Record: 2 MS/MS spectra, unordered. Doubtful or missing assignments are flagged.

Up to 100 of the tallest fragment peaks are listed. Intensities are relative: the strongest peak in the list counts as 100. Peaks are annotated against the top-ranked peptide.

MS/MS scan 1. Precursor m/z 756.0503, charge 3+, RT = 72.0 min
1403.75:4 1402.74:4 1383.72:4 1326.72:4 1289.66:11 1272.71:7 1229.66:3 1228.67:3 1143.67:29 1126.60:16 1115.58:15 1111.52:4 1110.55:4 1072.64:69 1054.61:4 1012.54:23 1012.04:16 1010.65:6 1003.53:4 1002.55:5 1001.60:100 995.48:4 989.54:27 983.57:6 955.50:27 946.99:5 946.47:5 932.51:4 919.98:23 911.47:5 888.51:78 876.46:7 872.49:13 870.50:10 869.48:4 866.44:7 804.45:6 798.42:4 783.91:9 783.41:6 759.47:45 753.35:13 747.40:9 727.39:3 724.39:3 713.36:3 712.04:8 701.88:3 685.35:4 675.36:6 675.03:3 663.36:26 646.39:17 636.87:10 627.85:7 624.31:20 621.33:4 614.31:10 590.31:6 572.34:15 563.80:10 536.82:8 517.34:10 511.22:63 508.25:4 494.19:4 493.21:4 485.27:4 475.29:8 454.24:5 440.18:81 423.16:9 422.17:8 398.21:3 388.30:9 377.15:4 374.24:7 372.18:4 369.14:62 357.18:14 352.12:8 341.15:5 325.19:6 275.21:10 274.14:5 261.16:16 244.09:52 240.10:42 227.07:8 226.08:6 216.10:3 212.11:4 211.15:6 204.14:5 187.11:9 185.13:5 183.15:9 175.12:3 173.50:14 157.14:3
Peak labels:
y2+	204.14
y3+	261.16
y4+	374.24
y5+	475.29
y6+	590.31
y8+	804.45
y9+	932.51
y10+	989.54
y11+	1126.60
y11++	563.80
y12+	1289.66
y13+	1402.74
y13++	701.88
y14++	783.41
y15++	876.46
y16++	919.98
y17++	955.50
y18++	1012.04
y18+++	675.03
b2+	244.09
b3+	357.18
y2-NH3+	187.11
y16-NH3++	911.47
y17-NH3++	946.99
y18-NH3++	1003.53
b2-H2O+	226.08
b2-NH3+	227.07
a2+	216.10
y14++ iso1	783.91
y18++ iso1	1012.54
y13+ iso1	1403.75
Best candidate: DQLASK[Carboxymethyl]YLYHGQTLDTLGGK (favoured, 75%)

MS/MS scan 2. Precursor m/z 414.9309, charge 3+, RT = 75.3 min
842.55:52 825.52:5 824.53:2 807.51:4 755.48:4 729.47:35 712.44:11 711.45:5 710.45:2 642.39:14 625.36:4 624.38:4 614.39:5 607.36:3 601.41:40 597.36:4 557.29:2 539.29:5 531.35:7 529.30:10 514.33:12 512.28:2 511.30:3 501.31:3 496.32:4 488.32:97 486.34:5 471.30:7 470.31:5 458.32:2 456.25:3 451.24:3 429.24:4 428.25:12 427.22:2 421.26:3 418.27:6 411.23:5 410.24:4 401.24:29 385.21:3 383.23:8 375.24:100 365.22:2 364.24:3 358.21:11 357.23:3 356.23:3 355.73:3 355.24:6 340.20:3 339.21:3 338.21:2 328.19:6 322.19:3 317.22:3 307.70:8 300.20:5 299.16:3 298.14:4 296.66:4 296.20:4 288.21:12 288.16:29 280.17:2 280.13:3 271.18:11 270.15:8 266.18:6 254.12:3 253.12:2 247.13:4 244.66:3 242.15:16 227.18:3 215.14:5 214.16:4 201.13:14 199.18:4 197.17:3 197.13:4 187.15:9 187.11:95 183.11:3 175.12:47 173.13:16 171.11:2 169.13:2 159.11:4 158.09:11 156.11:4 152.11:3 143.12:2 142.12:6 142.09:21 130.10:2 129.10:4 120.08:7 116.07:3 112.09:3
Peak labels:
y1+	175.12
y2+	288.21
y3+	375.24
y4+	488.32
y4++	244.66
y5+	601.41
y6+	729.47
y7+	842.55
b2+	215.14
b3+	401.24
b3++	201.13
b4+	514.33
b5+	642.39
b6+	755.48
y1-NH3+	158.09
y2-NH3+	271.18
y3-H2O+	357.23
y3-NH3+	358.21
y4-H2O+	470.31
y4-NH3+	471.30
y6-H2O+	711.45
y6-NH3+	712.44
y6-H2O++	356.23
y7-NH3+	825.52
b2-H2O+	197.13
b3-H2O+	383.23
b4-H2O+	496.32
b5-H2O+	624.38
b5-NH3+	625.36
a2+	187.15
a4+	486.34
IL-CO internal	199.18
LQ-CO internal	214.16
IL internal	227.18
LQ internal	242.15
TK[Carboxymethyl]-H2O internal	270.15
TK[Carboxymethyl] internal	288.16
K[Carboxymethyl]L internal	300.20
LQI internal	355.24
K[Carboxymethyl]LQ internal	428.25
TK[Carboxymethyl]LQ internal	529.30
Imm-R-NH3	112.09
Best candidate: LTK[Carboxymethyl]LQILSLR (favoured, 75%)

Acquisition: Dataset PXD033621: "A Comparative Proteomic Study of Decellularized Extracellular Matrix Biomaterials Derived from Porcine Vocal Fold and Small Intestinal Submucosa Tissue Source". Species: Sus scrofa. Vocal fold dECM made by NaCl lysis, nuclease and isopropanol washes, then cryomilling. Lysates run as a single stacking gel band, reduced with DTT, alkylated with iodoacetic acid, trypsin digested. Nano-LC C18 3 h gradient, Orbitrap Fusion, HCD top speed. Sample conditions: material: small intestinal submucosa; treatment: decellularized (commercial). Protein digestion was performed with trypsin. The mass spectrometer was Orbitrap Fusion.